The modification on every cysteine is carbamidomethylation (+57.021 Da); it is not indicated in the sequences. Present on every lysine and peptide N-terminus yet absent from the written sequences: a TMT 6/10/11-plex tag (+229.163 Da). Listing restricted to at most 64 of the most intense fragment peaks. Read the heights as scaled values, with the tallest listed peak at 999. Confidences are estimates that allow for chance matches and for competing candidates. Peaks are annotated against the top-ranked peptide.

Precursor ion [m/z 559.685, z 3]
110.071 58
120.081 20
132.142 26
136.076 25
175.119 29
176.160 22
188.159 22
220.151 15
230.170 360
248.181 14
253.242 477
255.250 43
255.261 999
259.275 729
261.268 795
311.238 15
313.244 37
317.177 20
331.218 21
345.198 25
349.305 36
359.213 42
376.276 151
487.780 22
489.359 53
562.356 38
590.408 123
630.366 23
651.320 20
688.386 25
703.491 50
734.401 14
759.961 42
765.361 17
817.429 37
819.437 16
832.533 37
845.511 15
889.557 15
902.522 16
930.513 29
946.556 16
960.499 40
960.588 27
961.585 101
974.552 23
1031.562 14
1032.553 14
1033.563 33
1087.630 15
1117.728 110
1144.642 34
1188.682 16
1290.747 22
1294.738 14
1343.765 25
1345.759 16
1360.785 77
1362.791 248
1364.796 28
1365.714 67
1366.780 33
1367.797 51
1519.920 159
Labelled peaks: y1 376.28; y2 489.36; y3 590.41; y4 703.49; y5 832.53; y6 961.59; b1 359.21; b3 845.51; b4 974.55; b4++ 487.78; b5 1087.63; b6 1188.68; a1 331.22; a4 946.56; intact tag 230.17
Call: EKEEITLK
Assignment confidence: 0.90
Could also be: none
Modified residues: only the fixed ones
Molecular formula: C67[13C]12H136N13[15N]3O22
Share of listed intensity explained: 18%
Backbone bonds with an ion: 7 of 7
From protein: Translocation protein SEC63 (MGAL_10B074798, A0A8B6FRU4)
Position in protein: 699-706
Organism: Mytilus galloprovincialis

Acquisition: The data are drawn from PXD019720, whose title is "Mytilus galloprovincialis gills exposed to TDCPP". Material from Mytilus galloprovincialis was analysed. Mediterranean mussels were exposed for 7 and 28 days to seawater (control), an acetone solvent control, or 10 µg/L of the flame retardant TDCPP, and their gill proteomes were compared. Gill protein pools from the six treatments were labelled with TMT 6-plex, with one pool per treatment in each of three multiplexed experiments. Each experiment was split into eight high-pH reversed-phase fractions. The protein sample was treated with trypsin for digestion. Instrument used: LTQ Orbitrap Elite.